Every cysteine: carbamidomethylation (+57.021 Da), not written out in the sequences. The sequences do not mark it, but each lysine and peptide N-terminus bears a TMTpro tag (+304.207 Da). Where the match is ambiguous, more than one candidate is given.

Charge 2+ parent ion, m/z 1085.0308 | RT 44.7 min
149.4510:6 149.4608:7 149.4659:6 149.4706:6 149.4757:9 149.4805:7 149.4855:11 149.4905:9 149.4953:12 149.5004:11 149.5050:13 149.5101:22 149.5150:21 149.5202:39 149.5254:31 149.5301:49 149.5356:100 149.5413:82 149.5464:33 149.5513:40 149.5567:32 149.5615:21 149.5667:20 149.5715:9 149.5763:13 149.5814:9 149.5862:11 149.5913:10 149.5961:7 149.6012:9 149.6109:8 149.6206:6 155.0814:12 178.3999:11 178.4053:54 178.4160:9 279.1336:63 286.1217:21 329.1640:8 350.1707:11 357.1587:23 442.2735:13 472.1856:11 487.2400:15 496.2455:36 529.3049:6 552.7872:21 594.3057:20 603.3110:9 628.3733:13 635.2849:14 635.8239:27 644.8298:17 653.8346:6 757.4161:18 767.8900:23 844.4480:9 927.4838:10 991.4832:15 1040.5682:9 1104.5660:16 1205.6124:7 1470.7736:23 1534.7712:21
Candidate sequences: {"HSVESM(+15.99)ITTLDPGMAPY": 0.99}
Modified residues: oxidation on M6
Chemical formula: C88[13C]7H150N20[15N]2O31S2
Share of listed intensity explained: 30%
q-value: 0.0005
Protein: Protein PRRC1 (PRRC1, Q96M27)
Location: 235-251
Neutral mass: 2168.047 Da
Peptide ends: one end was not made by the enzyme
Residues whose order the peaks leave open: L10-D11, P12-M14, P16-Y17
Interpreted peaks: y2 +PY at 279.13, y3 +A at 350.17, y6 +PGM at 635.28, b1 +H at 442.27, b2 +S at 529.30, b3 +V at 628.37, b4 +E at 757.42, b5 +S at 844.45, b6 +M(+15.99) at 991.48, b7 +I at 1104.57, b8 +T at 1205.61, b8²⁺ at 603.31, b9²⁺ +T at 653.83, b11 +LD at 1534.77, b11²⁺ at 767.89, b6-CH4SO at 927.48, b7-CH4SO at 1040.57, b8-H2O²⁺ at 594.31, b9-H2O²⁺ at 644.83, b11-CH4SO at 1470.77, internal-PGM at 286.12, internal-PGMA at 357.16

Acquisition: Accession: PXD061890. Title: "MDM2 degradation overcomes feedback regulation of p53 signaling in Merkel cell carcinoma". Sample: Homo sapiens. The protease used was trypsin. Mass spectrometer: Orbitrap Fusion Lumos. Fragmentation method: HCD.